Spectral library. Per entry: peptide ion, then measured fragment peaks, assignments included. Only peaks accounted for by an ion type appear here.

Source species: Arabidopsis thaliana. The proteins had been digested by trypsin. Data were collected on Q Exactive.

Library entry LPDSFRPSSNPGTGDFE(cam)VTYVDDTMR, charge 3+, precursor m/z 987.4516
1000.442   100 y8
1101.530   88 b10
1099.511   71 y9
1528.705   44 b15
1604.696   39 y13
1285.575   34 y10
899.395   33 y7
1432.652   31 y11
930.413   29 y16²⁺
1424.132   26 y25²⁺
736.331   21 y6
1675.760   21 b16
1375.602   20 y24²⁺
764.853   20 b15²⁺
1861.835   13 b17
637.263   13 y5
1705.747   12 y14
1414.644   12 y11-H2O
428.178   11 internal-PGTGD
922.419   11 b17-H2O²⁺
522.237   10 y4
1356.652   9 b13
716.377   9 b6
838.392   9 b16²⁺
1073.537   8 a10
708.315   7 y11-NH3²⁺
1083.515   6 b10-H2O
1255.608   6 b12
755.854   6 b15-H2O²⁺
Match probability: 90%